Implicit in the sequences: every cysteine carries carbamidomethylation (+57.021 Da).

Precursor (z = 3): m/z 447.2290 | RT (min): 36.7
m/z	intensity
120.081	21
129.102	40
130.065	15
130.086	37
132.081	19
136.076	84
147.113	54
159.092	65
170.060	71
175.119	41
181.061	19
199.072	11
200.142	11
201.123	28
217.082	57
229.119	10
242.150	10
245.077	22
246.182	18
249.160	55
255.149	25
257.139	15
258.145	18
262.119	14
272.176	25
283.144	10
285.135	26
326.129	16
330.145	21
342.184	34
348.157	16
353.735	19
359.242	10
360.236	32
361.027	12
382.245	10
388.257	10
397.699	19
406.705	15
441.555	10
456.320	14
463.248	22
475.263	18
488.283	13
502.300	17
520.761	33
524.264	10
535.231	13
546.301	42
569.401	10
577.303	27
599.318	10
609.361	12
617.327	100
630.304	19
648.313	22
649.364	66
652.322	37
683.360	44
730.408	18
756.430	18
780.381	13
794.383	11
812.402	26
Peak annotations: 175.119 = y1, 360.236 = y3, 475.263 = y4, 546.301 = y5, 683.360 = y6, 342.184 = y6^2, 812.402 = y7, 406.705 = y7^2, 463.248 = y8^2, 520.761 = y9^2, 577.303 = y10^2, 794.383 = b6, 397.699 = b6^2, 272.176 = a2, 441.555 = prec-NH3^3, 159.092 = imm(W)
Peptide: WLDIEHADGKR - 99%
PTMs: none
Formula: C59H90N18O18
Mass error: -2.1 ppm
Protein match: Neutral alpha-glucosidase AB (GANAB, Q14697)
Residues the ladder does not order: G9-K10

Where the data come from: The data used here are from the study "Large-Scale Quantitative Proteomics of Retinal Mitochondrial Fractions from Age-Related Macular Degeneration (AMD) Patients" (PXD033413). organism=Homo sapiens. Digest: trypsin. Acquisition was done on Orbitrap Fusion Lumos.